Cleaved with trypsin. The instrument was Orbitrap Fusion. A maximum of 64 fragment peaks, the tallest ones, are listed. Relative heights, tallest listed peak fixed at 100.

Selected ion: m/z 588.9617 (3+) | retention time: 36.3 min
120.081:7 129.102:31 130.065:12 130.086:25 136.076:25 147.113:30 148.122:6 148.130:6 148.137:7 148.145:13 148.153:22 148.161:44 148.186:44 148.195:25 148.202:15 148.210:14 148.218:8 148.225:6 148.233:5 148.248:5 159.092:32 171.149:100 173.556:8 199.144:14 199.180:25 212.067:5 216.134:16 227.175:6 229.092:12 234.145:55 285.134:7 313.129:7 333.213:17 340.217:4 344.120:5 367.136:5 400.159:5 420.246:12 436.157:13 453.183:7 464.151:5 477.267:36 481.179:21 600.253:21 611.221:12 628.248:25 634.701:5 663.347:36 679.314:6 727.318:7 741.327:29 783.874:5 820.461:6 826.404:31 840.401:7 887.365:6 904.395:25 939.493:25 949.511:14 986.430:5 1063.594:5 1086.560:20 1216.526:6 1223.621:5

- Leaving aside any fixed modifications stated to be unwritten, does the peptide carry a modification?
  No modifications to list.

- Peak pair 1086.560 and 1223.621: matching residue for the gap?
  The distance between the peaks is 137.061, which fits the residue mass of histidine (H), 137.059.

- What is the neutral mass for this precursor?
  (m/z − 1.00728) × 3 = 1763.863 Da.

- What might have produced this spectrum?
  VVNNDHFLYWGSVSK
Estimated confidence: 99%

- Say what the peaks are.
  147.113: y1, 234.145: y2, 333.213: y3, 420.246: y4, 477.267: y5, 663.347: y6, 826.404: y7, 939.493: y8, 1086.560: y9, 1223.621: y10, 783.874: y13++, 199.144: b2, 679.314: b6, 129.102: y1-H2O, 130.086: y1-NH3, 216.134: y2-H2O, 171.149: a2, 229.092: int(NN), 285.134: int(HF), 344.120: int(NND), 367.136: int(NDH), 400.159: int(DHF), 481.179: int(NNDH), 120.081: imm. F, 136.076: imm. Y, 159.092: imm. W

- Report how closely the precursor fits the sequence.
  The calculated m/z comes out at 588.9616, for an error of +0.1 ppm.

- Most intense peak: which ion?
  The peak at m/z 171.149 is a2: the first 2 residues (VV), charge 1+, minus CO.

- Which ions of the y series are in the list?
  y1, y2, y3, y4, y5, y6, y7, y8, y9, y10 and y13.

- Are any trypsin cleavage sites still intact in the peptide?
  No missed sites.